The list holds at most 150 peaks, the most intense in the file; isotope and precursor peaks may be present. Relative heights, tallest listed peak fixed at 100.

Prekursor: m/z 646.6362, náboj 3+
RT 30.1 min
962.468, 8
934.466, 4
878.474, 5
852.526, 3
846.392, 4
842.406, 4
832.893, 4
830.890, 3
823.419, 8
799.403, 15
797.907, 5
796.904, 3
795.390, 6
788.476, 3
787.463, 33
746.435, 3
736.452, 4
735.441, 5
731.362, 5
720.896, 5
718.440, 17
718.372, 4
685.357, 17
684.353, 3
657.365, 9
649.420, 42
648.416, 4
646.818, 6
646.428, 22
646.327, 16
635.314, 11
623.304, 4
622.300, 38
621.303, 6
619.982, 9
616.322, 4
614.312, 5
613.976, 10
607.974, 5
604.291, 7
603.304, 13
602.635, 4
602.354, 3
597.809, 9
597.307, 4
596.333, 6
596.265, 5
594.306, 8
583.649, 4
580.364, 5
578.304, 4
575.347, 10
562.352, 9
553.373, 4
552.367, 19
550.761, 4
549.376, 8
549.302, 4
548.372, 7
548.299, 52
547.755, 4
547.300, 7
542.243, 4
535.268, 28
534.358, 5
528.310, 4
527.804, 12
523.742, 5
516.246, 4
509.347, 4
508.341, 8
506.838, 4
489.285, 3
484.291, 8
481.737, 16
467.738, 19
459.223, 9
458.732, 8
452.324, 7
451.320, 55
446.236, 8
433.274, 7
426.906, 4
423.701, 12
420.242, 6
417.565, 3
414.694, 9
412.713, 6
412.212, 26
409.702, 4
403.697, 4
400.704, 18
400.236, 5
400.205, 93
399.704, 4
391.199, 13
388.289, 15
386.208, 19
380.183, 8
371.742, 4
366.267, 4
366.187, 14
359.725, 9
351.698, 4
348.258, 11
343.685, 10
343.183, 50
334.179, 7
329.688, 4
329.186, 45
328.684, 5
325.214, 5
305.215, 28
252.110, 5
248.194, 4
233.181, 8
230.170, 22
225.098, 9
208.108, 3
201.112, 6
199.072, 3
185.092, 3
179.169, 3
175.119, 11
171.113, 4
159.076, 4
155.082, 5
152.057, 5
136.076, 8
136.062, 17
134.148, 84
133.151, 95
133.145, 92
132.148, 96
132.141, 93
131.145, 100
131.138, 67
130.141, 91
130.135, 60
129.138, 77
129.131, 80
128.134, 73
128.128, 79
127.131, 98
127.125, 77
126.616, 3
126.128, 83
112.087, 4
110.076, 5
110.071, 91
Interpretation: (tmtpro)-QDHNYC(cam)S(ph)PTK(tmtpro) (prob. 90%)
Modified residues: a TMTpro tag on the N-terminus, carbamidomethylation on C6, phosphorylation on S7 and a TMTpro tag on K10
Precursor mass error: -6.8 ppm
Share of listed intensity explained: 71%
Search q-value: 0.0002
Taxon: Homo sapiens
Precursor neutral mass: 1936.887 Da
Order taken from the database: C6-S7
Fragment assignments: 131.15: reporter ion, 127.13: reporter ion, 132.15: reporter ion, 133.15: reporter ion, 132.14: reporter ion, 400.21: b4++, 133.15: reporter ion, 110.07: imm. H, 130.14: reporter ion, 134.15: reporter ion, 126.13: reporter ion, 129.13: reporter ion, 128.13: reporter ion, 129.14: reporter ion, 127.13: reporter ion, 128.13: reporter ion, 131.14: reporter ion, 130.14: reporter ion, 451.32: y1+, 548.30: b2+, 343.18: b3++, 649.42: y3+, 305.22: intact tag, 552.37: y2+, 400.70: b4++ iso1, 685.36: b3+, 718.44: y4-H3PO4+, 481.74: b5++, 799.40: b4+, 391.20: b4-H2O++, 343.69: b3++ iso1, 613.98: parent-H3PO4+++, 657.37: a3+, 359.73: y4-H3PO4++, 962.47: b5+, 136.08: imm. Y, 334.18: b3-H2O++, 433.27: b1+, 452.32: y1+ iso1, 325.21: y3++, 252.11: internal-HN, 878.47: y5-H3PO4+, 614.31: parent-H3PO4+++ iso1, 596.27: b7-H3PO4++, 534.36: y2-H2O+, 399.70: y4-H2O++, 549.30: b2+ iso1, 553.37: y2+ iso1, 934.47: a5+

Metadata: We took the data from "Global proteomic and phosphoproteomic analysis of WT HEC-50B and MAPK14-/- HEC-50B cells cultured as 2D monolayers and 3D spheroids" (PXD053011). organism=Homo sapiens. Sample conditions: strain: HEC-50B; material: cells; time: 12 days culture; extract: phosphopeptides (Fe-NTA enrichment); mixed conditions: wild type and MAPK14 knockout, 2D monolayer and 3D spheroid; fraction: 4. Protease used: trypsin. Which instrument and fragmentation? Orbitrap Exploris 480 and HCD.